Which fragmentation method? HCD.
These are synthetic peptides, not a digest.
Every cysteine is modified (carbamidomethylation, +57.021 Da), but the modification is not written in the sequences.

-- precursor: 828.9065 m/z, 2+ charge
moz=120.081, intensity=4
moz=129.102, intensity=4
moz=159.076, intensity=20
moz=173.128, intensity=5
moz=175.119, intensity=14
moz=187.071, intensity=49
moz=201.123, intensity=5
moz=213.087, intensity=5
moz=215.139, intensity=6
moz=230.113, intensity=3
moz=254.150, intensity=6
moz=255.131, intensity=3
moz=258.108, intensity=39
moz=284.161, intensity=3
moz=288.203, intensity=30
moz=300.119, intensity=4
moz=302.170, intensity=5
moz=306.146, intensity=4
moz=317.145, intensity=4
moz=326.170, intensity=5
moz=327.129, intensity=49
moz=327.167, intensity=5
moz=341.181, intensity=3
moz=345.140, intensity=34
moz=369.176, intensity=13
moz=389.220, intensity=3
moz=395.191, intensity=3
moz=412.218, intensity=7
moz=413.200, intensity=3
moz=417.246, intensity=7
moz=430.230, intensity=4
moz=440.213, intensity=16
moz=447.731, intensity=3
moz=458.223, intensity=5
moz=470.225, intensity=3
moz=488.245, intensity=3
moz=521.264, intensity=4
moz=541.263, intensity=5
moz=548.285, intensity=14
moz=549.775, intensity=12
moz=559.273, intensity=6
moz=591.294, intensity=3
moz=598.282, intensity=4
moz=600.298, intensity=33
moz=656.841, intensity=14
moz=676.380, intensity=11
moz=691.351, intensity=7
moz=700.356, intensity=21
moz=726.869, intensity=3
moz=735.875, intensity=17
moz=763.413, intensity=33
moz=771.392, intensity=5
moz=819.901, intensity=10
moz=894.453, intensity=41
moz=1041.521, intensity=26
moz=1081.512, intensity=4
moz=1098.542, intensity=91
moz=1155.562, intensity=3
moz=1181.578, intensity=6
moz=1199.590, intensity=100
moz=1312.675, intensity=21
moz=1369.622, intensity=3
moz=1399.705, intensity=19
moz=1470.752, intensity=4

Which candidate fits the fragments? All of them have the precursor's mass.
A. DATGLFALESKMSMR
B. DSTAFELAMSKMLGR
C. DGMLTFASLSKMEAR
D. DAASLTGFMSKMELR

Selected: D, DAASLTGFMSKMELR. b and y ions that find a matching peak: 11 for A, 2 for B, 2 for C and 27 for D.

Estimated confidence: 99%
Annotation: 175.119 (y1), 288.203 (y2), 417.246 (y3), 548.285 (y4), 676.380 (y5), 763.413 (y6), 894.453 (y7), 447.731 (y7++), 1041.521 (y8), 521.264 (y8++), 1098.542 (y9), 549.775 (y9++), 1199.590 (y10), 600.298 (y10++), 1312.675 (y11), 656.841 (y11++), 1399.705 (y12), 700.356 (y12++), 1470.752 (y13), 735.875 (y13++), 771.392 (y14++), 187.071 (b2), 258.108 (b3), 345.140 (b4), 458.223 (b5), 559.273 (b6), 1369.622 (b13), 1081.512 (y9-NH3), 1181.578 (y10-H2O), 591.294 (y10-H2O++), 691.351 (y12-H2O++), 726.869 (y13-H2O++), 327.129 (b4-H2O), 440.213 (b5-H2O), 541.263 (b6-H2O), 598.282 (b7-H2O), 159.076 (a2), 230.113 (a3), 317.145 (a4), 430.230 (a5), 819.901 (precursor-H2O++), 173.128 (internal SL-CO), 201.123 (internal SL), 215.139 (internal LT), 284.161 (internal SLT-H2O), 302.170 (internal SLT), 306.146 (internal TGF), 120.081 (imm. F)